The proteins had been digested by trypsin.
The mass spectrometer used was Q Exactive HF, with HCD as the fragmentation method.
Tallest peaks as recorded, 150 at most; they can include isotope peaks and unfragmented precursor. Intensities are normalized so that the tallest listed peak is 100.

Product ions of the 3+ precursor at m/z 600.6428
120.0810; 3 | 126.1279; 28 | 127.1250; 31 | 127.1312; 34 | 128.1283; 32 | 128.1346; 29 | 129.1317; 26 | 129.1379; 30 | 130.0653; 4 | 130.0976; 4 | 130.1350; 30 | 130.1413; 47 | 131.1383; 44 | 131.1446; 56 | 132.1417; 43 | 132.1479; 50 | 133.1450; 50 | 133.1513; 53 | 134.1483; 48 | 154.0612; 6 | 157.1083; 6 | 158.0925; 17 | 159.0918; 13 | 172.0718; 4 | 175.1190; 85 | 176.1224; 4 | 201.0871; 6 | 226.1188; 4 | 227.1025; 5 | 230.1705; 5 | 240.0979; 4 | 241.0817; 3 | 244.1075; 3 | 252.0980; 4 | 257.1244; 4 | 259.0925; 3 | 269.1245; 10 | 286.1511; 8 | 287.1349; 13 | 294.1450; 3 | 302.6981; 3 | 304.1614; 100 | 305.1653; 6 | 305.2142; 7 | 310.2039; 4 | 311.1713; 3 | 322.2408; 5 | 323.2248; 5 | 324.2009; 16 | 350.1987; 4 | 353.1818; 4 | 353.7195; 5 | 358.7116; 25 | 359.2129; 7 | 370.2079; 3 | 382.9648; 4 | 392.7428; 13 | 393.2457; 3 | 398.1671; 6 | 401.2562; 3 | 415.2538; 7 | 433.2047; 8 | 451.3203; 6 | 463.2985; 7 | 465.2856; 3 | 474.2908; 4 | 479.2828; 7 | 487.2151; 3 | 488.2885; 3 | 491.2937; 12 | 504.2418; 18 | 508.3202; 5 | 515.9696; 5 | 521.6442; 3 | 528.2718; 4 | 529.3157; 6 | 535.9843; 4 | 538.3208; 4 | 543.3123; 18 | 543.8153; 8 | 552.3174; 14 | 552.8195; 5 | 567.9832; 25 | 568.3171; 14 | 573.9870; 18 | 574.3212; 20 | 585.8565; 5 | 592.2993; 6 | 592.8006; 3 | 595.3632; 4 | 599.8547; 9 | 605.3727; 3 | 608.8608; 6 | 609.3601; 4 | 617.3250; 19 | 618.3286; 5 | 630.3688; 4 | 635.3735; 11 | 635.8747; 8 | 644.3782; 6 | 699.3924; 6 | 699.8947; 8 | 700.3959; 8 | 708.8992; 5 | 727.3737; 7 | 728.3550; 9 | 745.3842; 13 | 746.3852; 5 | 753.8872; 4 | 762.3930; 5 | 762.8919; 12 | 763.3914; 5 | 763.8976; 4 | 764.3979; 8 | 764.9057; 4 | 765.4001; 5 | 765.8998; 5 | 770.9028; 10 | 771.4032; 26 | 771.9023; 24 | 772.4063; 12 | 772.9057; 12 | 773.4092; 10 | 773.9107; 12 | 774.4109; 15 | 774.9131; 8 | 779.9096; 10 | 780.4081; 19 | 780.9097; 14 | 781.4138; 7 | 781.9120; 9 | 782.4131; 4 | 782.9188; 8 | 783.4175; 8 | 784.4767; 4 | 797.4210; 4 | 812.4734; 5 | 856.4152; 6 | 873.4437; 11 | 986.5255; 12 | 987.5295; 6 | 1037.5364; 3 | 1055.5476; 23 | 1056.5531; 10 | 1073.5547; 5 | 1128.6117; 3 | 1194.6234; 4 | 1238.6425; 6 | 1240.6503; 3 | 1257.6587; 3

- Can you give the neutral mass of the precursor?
  1798.907 Da, from (m/z − 1.00728) × 3.

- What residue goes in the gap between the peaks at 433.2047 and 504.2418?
  Difference 71.0371, in line with alanine (A) (residue mass 71.0371).

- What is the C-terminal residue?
  R = arginine.

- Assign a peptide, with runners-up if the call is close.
  [+304.2071]-WRS[+79.9663]LQQLAEER
Confidence in the match: high

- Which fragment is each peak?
  304.1614: y2 | 175.1190: y1 | 131.1446: tag reporter | 133.1513: tag reporter | 132.1479: tag reporter | 133.1450: tag reporter | 134.1483: tag reporter | 130.1413: tag reporter | 131.1383: tag reporter | 132.1417: tag reporter | 127.1312: tag reporter | 128.1283: tag reporter | 127.1250: tag reporter | 130.1350: tag reporter | 129.1379: tag reporter | 128.1346: tag reporter | 126.1279: tag reporter | 129.1317: tag reporter | 567.9832: parent-H3PO4^3+ | 358.7116: b3-H3PO4^2+ | 617.3250: y5 | 543.3123: b6-H3PO4^2+ | 504.2418: y4 | 158.0925: y1-NH3 | 324.2009: b2^2+ | 568.3171: parent-H3PO4^3+ M+1 | 287.1349: y2-NH3 | 159.0918: Imm-W | 745.3842: y6 | 986.5255: y8 | 491.2937: b1 | 635.3735: b8-H3PO4^2+ | 873.4437: y7 | 728.3550: y6-NH3 | 286.1511: y2-H2O | 433.2047: y3 | 635.8747: b8-H3PO4^2+ M+1 | 543.8153: b6-H3PO4^2+ M+1 | 699.8947: b9-H3PO4^2+ | 700.3959: b9-H3PO4^2+ M+1 | 727.3737: y6-H2O | 463.2985: a1 | 415.2538: b4-H3PO4^2+ | 479.2828: b5-H3PO4^2+ | 359.2129: b3-H3PO4^2+ M+1 | 305.2142: cleaved tag | 157.1083: y1-H2O | 987.5295: y8 M+1 | 305.1653: y2 M+1 | 592.2993: b6^2+ | 201.0871: internal AE | 856.4152: y7-NH3 | 618.3286: y5 M+1 | 746.3852: y6 M+1 | 528.2718: b5^2+ | 630.3688: b2-NH3 | 176.1224: y1 M+1 | 257.1244: internal QQ | 487.2151: y4-NH3 | 259.0925: internal EE | 370.2079: internal LQQ | 241.0817: internal EE-H2O | 592.8006: b6^2+ M+1